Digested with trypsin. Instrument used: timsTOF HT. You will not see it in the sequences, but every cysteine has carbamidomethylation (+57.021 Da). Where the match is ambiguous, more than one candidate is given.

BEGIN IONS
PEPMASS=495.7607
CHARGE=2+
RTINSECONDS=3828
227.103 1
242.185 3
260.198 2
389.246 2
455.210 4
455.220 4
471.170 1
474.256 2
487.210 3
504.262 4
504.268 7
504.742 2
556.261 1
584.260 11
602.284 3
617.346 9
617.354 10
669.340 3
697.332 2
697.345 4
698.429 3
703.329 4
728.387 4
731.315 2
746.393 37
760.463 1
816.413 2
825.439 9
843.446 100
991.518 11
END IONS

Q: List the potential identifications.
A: FPELDELK
Conf.: confident, 99%

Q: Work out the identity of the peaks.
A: y7 843.446, y6 746.393, PELDE internal 584.260, y5 617.354, y7-H2O 825.439, y4 504.268, PELDEL internal 697.345, y6-H2O 728.387, a6 703.329, y2-H2O 242.185, b5 602.284, b6 731.315, y2 260.198, y3 389.246, PE internal 227.103

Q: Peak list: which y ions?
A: y2, y3, y4, y5, y6 and y7.